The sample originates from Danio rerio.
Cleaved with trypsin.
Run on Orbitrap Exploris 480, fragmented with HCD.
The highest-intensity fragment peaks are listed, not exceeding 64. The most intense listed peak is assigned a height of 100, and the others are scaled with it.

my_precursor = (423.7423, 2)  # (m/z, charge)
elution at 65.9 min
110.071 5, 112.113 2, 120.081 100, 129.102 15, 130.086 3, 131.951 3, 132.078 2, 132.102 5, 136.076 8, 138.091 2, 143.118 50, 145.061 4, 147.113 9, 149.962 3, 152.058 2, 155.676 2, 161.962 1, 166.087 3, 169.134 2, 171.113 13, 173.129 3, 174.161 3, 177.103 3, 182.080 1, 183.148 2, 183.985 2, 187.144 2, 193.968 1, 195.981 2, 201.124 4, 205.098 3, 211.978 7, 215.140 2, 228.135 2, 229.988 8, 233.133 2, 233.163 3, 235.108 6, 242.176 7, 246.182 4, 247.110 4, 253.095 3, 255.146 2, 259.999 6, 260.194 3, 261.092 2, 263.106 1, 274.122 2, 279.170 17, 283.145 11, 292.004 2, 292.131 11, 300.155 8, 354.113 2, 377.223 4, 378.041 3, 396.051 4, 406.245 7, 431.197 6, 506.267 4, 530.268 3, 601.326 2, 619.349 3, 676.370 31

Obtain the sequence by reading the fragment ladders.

The precursor, m/z 423.7423 with charge state 2+, has neutral mass 845.470 Da.

The y series is read from the C-terminus and starts from water plus a proton (19.018):
y1 147.113: +128.095 = K
y2 246.182: +99.069 = V
y3 377.223: +131.041 = M
y4 506.267: +129.044 = E
y5 619.349: +113.082 = L/I
y6 676.370: +57.021 = G
Step from the last y ion to MH+: 170.11 = a gap consistent with A + V, or G + L/I

b series, N-terminal end first, starting from the mass of a proton (1.007):
b2 171.113: +170.106 = a gap consistent with A + V, or G + L/I
b3 228.135: +57.022 = G

Result: <170.106>GLEMVK, incomplete where a mass is shown. L is written for L/I.

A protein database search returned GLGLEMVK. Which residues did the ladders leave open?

GL accounts for the 170.106 gap (calc. 170.106).
Calculated mass 845.468 Da; observed 845.470 Da.

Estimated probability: 99%
Annotated peaks:
143.118  a2
676.370  y6
129.102  y1-H2O
171.113  b2
147.113  y1
300.155  int. GLE
431.197  int. GLEM
246.182  y2
506.267  y4
377.223  y3
619.349  y5
130.086  y1-NH3
228.135  b3